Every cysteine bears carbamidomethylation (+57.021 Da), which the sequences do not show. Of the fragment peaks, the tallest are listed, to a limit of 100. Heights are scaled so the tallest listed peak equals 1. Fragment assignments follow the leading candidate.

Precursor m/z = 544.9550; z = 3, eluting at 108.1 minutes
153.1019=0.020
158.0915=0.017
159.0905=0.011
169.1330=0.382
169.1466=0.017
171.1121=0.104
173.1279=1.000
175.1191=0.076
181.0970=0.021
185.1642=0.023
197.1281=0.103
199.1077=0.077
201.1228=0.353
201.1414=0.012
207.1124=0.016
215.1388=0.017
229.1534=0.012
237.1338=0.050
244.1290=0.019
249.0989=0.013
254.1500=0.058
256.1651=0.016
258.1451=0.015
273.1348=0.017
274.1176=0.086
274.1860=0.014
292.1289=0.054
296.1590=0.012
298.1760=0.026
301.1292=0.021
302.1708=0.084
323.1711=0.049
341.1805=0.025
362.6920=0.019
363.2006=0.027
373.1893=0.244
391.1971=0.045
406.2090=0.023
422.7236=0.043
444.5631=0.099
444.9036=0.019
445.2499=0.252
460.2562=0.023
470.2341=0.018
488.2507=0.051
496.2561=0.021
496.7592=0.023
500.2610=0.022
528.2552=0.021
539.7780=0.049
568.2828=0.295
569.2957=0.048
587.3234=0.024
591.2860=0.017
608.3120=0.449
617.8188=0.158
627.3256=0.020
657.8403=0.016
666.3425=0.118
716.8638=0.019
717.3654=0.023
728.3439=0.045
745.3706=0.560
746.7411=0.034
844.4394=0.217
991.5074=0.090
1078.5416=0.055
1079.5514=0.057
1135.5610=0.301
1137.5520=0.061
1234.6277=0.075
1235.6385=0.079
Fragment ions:
175.1191 → y1
274.1860 → y2
445.2499 → y4
608.3120 → y5
745.3706 → y6
373.1893 → y6²⁺
844.4394 → y7
422.7236 → y7²⁺
991.5074 → y8
496.2561 → y8²⁺
1078.5416 → y9
539.7780 → y9²⁺
1135.5610 → y10
568.2828 → y10²⁺
1234.6277 → y11
617.8188 → y11²⁺
666.3425 → y12²⁺
444.5631 → y12³⁺
716.8638 → y13²⁺
201.1228 → b2
302.1708 → b3
158.0915 → y1-NH3
591.2860 → y5-NH3
728.3439 → y6-NH3
173.1279 → a2
169.1330 → int. PV-CO
171.1121 → int. TP-CO
181.0970 → int. TP-H2O
197.1281 → int. PV
199.1077 → int. TP
215.1388 → int. IT
237.1338 → int. VH
244.1290 → int. VGS
254.1500 → int. PVG
273.1348 → int. HY-CO
274.1176 → int. GSF-H2O
292.1289 → int. GSF
298.1760 → int. TPV
301.1292 → int. HY
341.1805 → int. PVGS
391.1971 → int. VGSF
488.2507 → int. PVGSF
496.7592 → y8²⁺ isotope
717.3654 → y13²⁺ isotope
1079.5514 → y9 isotope
1235.6385 → y11 isotope
Candidates, best first:
* SITPVGSFVHYGNVR (very strong, 99%)
Mods: none | Chemical formula: C74H113N21O21 | Mass error: +0.7 ppm | Intensity explained: 91% | Cleavages seen: 12 of 14 | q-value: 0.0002 | Measured neutral mass: 1631.843 Da | Order not shown by the fragments: S1-I2, G12-N13

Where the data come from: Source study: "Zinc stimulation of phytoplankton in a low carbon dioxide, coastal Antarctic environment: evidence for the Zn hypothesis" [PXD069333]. Shipboard incubation experiments with natural coastal Antarctic phytoplankton communities tested whether zinc, iron and vitamin B12 limit growth. Seawater was amended with iron, zinc, B12, combinations, or the iron chelator desferrioxamine B, and the biomass was analysed by metaproteomics to detect zinc and iron stress proteins. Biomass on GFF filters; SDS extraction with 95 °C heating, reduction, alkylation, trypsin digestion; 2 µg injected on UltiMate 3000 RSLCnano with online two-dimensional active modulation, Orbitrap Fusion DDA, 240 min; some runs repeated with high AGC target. The sample: organism: marine phytoplankton community (marine metagenome); material: seawater particulate biomass on GFF filter; setting: coastal Antarctic surface ocean, shipboard incubation. Enzyme used for proteolysis: trypsin. Tandem mass spectra were obtained on Orbitrap Fusion.